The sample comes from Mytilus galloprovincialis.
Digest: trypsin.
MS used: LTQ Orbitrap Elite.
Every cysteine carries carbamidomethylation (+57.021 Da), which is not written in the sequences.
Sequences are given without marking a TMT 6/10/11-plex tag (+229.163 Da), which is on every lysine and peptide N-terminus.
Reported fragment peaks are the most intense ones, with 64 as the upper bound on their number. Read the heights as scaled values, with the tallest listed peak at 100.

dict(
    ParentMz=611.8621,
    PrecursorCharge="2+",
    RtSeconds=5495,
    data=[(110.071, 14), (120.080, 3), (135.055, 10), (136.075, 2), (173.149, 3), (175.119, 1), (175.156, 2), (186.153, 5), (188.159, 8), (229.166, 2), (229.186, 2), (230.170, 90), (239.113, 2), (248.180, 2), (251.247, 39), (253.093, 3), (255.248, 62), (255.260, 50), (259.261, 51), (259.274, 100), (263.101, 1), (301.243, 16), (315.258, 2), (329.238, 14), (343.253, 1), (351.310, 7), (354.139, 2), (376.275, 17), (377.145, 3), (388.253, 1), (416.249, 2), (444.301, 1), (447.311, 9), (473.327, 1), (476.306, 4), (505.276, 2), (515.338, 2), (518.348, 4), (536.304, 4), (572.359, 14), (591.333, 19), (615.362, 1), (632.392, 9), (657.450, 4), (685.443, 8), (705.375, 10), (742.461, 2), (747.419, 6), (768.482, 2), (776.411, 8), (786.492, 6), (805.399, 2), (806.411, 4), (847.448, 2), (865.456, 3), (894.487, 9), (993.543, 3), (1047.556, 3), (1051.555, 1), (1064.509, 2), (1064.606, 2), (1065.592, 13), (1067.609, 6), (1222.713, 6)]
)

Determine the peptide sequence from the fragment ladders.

Precursor at m/z 611.8621 and 2+, hence neutral mass 1221.710 Da.

Series: y; read from: C-terminus; start: water plus a proton (19.018):
y1 376.275: +357.257 = K(+229.16)
y2 447.311: +71.036 = A
y3 518.348: +71.037 = A
y4 632.392: +114.044 = N
y5 747.419: +115.027 = D
y6 894.487: +147.068 = F
From the final y ion to the whole peptide (MH+): 328.23 = V with the terminal +229.16

b ions read from the N-terminal end; the starting point is a proton (1.007):
b1 329.238: +328.231 = V with the terminal +229.16
b2 476.306: +147.068 = F
b3 591.333: +115.027 = D
b4 705.375: +114.042 = N
b5 776.411: +71.036 = A
b6 847.448: +71.037 = A
Difference between MH+ less water and the last b ion: 357.26 = K(+229.16)

The assignment is VFDNAAK, and calculation gives its mass as 1221.712 Da.

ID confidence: 99%
Matched peaks: 230.170 -> intact tag, 591.333 -> b3, 376.275 -> y1, 301.243 -> a1, 329.238 -> b1, 705.375 -> b4, 447.311 -> y2, 894.487 -> y6, 632.392 -> y4, 776.411 -> b5, 1222.713 -> precursor, 747.419 -> y5, 518.348 -> y3, 476.306 -> b2, 120.080 -> imm F, 847.448 -> b6, 615.362 -> y4-NH3